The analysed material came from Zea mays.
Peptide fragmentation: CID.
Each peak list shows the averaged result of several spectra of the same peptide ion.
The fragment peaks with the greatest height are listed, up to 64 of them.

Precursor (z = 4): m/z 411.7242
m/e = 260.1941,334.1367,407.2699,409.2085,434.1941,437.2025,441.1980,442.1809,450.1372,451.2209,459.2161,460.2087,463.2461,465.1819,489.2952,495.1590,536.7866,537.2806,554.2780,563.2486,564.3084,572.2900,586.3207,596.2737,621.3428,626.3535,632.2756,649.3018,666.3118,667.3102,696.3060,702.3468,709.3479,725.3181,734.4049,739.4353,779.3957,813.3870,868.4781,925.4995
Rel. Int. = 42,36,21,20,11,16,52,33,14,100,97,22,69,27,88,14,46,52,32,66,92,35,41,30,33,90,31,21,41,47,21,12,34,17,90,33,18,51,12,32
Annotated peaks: 260.1941 y2 | 334.1367 FGE internal | 437.2025 GELH internal | 441.1980 b4-H2O | 442.1809 b4-NH3 | 459.2161 b4 | 463.2461 y8(2+) | 489.2952 y4 | 536.7866 y9(2+) | 537.2806 y9(2+) 13C | 572.2900 b5 | 626.3535 y5 | 739.4353 y6 | 868.4781 y7 | 925.4995 y8
Best candidate: KNESIFGELHTQIK - 99%
PTMs: none | Formula: C73H118N20O23 | Calculated monoisotopic mass: 1642.8679 Da | Matched intensity: 45% | Bond coverage: 8 of 13 | Protein's organism: Zea mays | Stretches of unproven order: K1-S4, T11-Q12, I13-K14